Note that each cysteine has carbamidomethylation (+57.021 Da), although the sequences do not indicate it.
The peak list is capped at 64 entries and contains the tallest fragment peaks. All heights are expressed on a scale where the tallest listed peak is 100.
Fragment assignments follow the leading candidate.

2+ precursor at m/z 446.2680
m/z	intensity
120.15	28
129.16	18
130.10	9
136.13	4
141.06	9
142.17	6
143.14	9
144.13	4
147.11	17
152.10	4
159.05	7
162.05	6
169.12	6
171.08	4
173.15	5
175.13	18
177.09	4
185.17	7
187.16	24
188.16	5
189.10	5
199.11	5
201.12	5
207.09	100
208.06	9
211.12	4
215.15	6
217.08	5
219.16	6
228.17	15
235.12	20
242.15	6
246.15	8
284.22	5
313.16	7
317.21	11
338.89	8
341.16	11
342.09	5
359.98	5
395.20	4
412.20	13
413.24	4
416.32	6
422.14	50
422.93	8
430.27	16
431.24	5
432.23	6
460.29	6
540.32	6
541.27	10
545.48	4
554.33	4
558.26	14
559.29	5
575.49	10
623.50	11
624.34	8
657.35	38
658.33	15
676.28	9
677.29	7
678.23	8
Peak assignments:
- y1, 147.11
- y2, 246.15
- y3, 317.21
- y4, 430.27
- y6, 657.35
- b2, 235.12
- y1-H2O, 129.16
- y2-H2O, 228.17
- y5-H2O, 540.32
- b2-H2O, 217.08
- a2, 207.09
- y5 or b5-NH3, 558.26
- imm(F), 120.15
- y4 M+1, 431.24
- y6 M+1, 658.33
Best match: SFVQLAVK
Est. probability: 0.99
PTMs: none; Chemical formula: C42H70N10O11; Share of listed intensity explained: 45%; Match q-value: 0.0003; Protein match: Exosome complex component RRP45 (Rrp45, Q8T4A9); Position in protein: 18-25; Species: Drosophila melanogaster; Precursor neutral mass: 890.521 Da

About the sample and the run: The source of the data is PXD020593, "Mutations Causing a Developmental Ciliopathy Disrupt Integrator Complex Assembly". The study's record names Drosophila melanogaster and Homo sapiens. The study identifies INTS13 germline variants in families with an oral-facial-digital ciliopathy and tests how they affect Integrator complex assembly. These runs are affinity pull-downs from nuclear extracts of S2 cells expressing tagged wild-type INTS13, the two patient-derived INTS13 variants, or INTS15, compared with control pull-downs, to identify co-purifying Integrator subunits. Conditions of this sample: strain: S2. The proteins were cleaved with trypsin. The spectra were recorded on Orbitrap Fusion. Fragments were measured at unit resolution, so match them within 0.5 m/z.